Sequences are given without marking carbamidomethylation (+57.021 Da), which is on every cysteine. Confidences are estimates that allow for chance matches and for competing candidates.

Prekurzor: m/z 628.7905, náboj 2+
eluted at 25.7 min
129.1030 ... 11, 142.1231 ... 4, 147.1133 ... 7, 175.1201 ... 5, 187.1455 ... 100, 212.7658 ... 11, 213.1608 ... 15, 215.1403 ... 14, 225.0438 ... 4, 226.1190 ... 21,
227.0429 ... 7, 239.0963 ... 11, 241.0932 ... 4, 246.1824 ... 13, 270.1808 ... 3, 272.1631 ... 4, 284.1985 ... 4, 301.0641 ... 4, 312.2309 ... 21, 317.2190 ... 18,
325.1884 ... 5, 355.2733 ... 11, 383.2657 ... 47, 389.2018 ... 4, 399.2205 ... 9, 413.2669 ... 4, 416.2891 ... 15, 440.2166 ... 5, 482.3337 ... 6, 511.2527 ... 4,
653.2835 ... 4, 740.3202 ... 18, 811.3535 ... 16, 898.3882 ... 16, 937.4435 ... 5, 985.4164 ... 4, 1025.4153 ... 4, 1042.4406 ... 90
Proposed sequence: TIGSSASNGCFR
P(correct): 99%
Theoretical neutral mass: 1255.5615 Da | Precursor error: +3.9 ppm | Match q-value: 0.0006 | From protein: L,D-TPase catalytic domain-containing protein (BruAb1_1142, Q57D03) | Location: 197-208 | Measured neutral mass: 1255.566 Da
Annotation:
175.1201  y1
187.1455  a2
215.1403  b2
272.1631  b3
653.2835  y5
740.3202  y6
811.3535  y7
898.3882  y8
985.4164  y9
1025.4153  y10-NH3
1042.4406  y10

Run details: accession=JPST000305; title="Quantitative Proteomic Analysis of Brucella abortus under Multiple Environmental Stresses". Taxonomy: Brucella abortus. Experimental condition: strain: 104-M; material: cells. Protease for the digest: trypsin. Instrument | Q Exactive.